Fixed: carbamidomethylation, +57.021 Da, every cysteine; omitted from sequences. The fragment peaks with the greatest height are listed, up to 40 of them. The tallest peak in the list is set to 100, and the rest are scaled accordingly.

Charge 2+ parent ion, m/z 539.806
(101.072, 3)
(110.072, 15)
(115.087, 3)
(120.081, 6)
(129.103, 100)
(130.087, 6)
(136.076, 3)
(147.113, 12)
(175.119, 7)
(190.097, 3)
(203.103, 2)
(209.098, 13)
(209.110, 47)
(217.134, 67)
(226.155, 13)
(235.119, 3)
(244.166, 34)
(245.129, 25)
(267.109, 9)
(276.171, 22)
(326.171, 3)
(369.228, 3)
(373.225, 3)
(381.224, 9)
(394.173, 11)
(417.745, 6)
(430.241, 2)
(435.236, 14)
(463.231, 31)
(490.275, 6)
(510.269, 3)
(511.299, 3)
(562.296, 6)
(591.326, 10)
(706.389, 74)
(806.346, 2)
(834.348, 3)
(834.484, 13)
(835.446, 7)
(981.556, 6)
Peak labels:
147.113: y1 +K
244.166: y2 +P
381.224: y3 +H
510.269: y4 +E
706.389: y6 +PV
834.484: y7 +K
417.745: y7^2
981.556: y8 +F
245.129: b2 +PF
373.225: b3 +K
835.446: b7
129.103: y1-H2O
130.087: y1-NH3
226.155: y2-H2O
591.326: y5-H2O
276.171: b5-H2O^2
217.134: a2
235.119: int. HP
267.109: int. EH
326.171: int. PVE
463.231: int. PVEH
110.072: H immonium
120.081: F immonium
Possible sequences:
  PFKPVEHPK: 0.99
PTMs: none; Calculated mass: 1077.5971 Da; Bond coverage: 7 of 8; Precursor neutral mass: 1077.597 Da; Residues whose order the peaks leave open: P4-V5

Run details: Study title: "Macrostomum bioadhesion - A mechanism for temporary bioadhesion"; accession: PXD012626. The origin of the sample is Macrostomum lignano. Sample conditions: strain: DV1; material: tail tissue; extract: deglycosylated. Protease used: trypsin. Fragmentation was carried out by HCD, with Q Exactive as the instrument.